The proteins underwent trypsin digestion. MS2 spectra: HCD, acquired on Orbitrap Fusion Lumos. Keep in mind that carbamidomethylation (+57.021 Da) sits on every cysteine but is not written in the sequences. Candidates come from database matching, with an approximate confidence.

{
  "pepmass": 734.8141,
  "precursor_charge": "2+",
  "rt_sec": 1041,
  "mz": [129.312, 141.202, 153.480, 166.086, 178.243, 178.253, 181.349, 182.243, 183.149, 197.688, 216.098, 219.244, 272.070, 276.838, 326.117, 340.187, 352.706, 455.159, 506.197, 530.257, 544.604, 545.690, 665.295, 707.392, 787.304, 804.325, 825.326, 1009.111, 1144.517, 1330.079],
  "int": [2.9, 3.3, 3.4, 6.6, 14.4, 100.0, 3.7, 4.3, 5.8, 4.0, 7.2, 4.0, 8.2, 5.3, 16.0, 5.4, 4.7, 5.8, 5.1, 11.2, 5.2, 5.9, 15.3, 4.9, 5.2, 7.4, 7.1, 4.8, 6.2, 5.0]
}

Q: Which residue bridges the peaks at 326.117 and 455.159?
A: A gap of 129.042 fits glutamate (E), residue mass 129.043.

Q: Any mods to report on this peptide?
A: No.

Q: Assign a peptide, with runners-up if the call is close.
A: TNTNVNCPIECF
Certainty: near certain, 99%
Next best: none

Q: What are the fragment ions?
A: y1 166.086; b2 216.098; y2 326.117; PIE internal 340.187; y3 455.159; b5 530.257; y5 665.295; b7-17 787.304; b7 804.325; y6 825.326

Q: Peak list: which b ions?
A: b2, b5 and b7.

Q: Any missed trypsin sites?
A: Count: 0.